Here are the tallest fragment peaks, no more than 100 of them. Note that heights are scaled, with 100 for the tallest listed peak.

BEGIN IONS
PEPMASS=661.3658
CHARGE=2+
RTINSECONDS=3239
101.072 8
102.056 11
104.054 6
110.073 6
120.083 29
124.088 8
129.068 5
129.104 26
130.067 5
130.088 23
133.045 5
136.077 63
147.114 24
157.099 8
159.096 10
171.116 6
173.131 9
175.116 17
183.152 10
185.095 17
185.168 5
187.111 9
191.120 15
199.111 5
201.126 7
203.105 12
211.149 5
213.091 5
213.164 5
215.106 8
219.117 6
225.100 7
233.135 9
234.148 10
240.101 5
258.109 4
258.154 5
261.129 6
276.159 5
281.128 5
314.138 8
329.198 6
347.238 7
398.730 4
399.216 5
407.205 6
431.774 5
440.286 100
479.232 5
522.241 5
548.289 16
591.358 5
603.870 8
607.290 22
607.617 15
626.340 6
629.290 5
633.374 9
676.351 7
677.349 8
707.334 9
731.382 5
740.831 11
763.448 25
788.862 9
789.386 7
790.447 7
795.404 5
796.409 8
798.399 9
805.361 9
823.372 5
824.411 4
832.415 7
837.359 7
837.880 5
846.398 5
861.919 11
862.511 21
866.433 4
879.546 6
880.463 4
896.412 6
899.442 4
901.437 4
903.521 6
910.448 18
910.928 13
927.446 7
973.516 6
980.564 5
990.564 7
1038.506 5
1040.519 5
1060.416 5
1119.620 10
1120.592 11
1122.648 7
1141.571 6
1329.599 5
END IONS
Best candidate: TTEQVTAMLLSK (99%)
Modified residues: none
Theoretical neutral mass: 1320.6959 Da
Share of listed intensity explained: 22%
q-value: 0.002
Precursor neutral mass: 1320.717 Da
Order taken from the database: T6-A7, M8-L9
Identified fragments:
ion	m/z
imm(Q)	101.072
imm(E)	102.056
imm(M)	104.054
y1-H2O+	129.104
y1-NH3+	130.088
y1+	147.114
b2-H2O+	185.095
b2+	203.105
y2+	234.148
b3-H2O+	314.138
y3+	347.238
y5+	591.358
y7+	763.448
y8+	862.511
y9+	990.564
y10+	1119.620

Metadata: Source species: Homo sapiens. Sample conditions: strain: HK-2; material: cells. Peptides were generated by digestion with trypsin. Acquired on Q Exactive with HCD.